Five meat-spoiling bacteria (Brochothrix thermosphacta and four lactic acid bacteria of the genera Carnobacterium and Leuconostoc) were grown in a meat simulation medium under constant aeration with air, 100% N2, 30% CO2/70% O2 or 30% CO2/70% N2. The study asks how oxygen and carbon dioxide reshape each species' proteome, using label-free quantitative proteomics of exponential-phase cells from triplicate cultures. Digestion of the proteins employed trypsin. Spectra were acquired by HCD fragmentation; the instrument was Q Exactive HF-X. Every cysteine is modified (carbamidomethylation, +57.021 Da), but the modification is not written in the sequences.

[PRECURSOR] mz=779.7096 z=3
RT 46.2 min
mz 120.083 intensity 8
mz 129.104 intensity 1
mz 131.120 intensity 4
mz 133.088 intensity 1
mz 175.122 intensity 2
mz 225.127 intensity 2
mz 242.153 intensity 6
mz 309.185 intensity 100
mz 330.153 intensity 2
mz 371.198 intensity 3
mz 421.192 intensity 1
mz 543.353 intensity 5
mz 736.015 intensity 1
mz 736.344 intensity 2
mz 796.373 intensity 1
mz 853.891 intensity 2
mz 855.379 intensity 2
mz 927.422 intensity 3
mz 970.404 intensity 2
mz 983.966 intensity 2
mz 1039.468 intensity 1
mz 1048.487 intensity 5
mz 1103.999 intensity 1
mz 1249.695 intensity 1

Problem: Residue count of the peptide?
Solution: It contains 19 residues.

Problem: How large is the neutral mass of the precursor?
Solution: It is 2336.107 Da, since (m/z − 1.00728) × 3 gives that value.

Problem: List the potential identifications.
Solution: LQELFDVQHEKN(+0.98)GVYDMDR
Match probability: 98%
Not ruled out: none

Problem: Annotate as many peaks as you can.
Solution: 120.083 [immonium F], 242.153 [b2], 1048.487 [y17 2+], 927.422 [y15 2+], 371.198 [b3], 855.379 [y7], 983.966 [y16 2+], 970.404 [y8], 225.127 [b2-NH3], 175.122 [y1], 853.891 [y14 2+], 796.373 [y13 2+], 421.192 [y3], 1103.999 [y18-NH3 2+]

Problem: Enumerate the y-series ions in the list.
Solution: y1, y3, y7, y8, y13, y14, y15, y16 and y17.

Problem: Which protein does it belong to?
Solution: Formate acetyltransferase (pflB, A0AAW8RFT6, Carnobacterium divergens), residues 50 to 68.

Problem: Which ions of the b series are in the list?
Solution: b2 and b3.

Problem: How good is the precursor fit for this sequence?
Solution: Against the calculated m/z of 779.6987, the error is +14.0 ppm.